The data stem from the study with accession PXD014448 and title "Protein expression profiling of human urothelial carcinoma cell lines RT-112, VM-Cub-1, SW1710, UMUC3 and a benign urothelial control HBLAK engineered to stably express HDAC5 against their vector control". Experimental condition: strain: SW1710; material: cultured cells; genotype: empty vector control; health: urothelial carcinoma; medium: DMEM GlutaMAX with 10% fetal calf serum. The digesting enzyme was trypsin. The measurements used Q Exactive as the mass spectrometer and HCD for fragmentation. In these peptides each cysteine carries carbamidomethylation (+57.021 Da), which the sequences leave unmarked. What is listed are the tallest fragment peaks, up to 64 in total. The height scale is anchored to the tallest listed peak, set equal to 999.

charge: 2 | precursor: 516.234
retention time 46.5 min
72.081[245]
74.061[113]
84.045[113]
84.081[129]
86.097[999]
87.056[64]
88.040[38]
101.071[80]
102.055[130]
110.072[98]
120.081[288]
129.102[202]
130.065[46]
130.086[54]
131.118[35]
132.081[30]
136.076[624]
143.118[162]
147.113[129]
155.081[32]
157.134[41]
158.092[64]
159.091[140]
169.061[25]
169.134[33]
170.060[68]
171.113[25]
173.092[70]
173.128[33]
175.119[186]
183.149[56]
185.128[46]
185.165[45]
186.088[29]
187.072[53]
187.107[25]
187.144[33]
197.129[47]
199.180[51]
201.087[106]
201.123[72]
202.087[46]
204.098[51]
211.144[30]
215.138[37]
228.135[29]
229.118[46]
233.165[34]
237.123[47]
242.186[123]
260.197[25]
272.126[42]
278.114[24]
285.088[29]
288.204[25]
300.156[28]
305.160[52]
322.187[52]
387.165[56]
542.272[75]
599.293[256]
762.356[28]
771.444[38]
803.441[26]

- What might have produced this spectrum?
  [Gln->pyro-Glu]-QGTYGGYFR
Match probability: 99%

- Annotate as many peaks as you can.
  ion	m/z
Imm-T	74.061
a1	84.045
Imm-Q	101.071
Imm-F	120.081
Imm-Y	136.076
y1-NH3	158.092
b2	169.061
y1	175.119
int YGG	278.114
y2-NH3	305.160
y2	322.187
y4	542.272
y5	599.293
y6	762.356

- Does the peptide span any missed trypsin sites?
  The peptide contains none.

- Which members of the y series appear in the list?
  y1, y2, y4, y5 and y6.